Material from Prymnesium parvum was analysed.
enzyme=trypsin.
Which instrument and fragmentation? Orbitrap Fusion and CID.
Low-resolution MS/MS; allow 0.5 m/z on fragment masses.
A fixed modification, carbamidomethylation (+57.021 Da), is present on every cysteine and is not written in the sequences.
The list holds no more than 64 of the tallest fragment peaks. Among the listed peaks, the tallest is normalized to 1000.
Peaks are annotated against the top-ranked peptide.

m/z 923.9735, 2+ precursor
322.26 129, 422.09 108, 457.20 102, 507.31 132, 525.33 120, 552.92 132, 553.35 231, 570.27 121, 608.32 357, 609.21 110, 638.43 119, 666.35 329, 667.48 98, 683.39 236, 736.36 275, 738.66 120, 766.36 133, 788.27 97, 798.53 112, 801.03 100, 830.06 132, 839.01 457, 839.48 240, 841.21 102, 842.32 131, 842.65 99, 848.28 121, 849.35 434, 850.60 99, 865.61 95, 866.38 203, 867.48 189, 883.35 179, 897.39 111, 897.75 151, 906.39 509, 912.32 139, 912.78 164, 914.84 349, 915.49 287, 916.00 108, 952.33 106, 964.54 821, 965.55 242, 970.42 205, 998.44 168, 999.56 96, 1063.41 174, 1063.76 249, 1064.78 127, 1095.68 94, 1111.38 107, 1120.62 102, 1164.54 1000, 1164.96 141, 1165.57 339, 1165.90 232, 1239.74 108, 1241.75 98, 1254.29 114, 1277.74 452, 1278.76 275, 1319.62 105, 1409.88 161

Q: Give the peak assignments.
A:
* 322.26 = y2
* 422.09 = b5-17
* 507.31 = y4
* 553.35 = b6-17
* 570.27 = b6
* 608.32 = y5
* 609.21 = y5 iso1
* 666.35 = b7-17
* 667.48 = b7-17 iso1
* 683.39 = b7
* 736.36 = y6
* 766.36 = b8-18
* 839.01 = y15^2+
* 849.35 = y7
* 866.38 = b9-17
* 883.35 = b9
* 914.84 = p-18^2+
* 964.54 = y8
* 965.55 = y8 iso1
* 998.44 = b10
* 999.56 = b10 iso1
* 1063.76 = y9
* 1064.78 = y9 iso1
* 1111.38 = b11
* 1164.54 = y10
* 1239.74 = b12
* 1277.74 = y11
* 1278.76 = y11 iso1

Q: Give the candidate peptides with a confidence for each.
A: LGPGNMITVDLQTGQFR 0.99

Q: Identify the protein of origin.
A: glutamate synthase (ferredoxin) (AB1Y20_015122, A0AB34JWX6), residues 450 to 466.

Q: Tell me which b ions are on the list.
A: b6, b7, b9, b10, b11 and b12.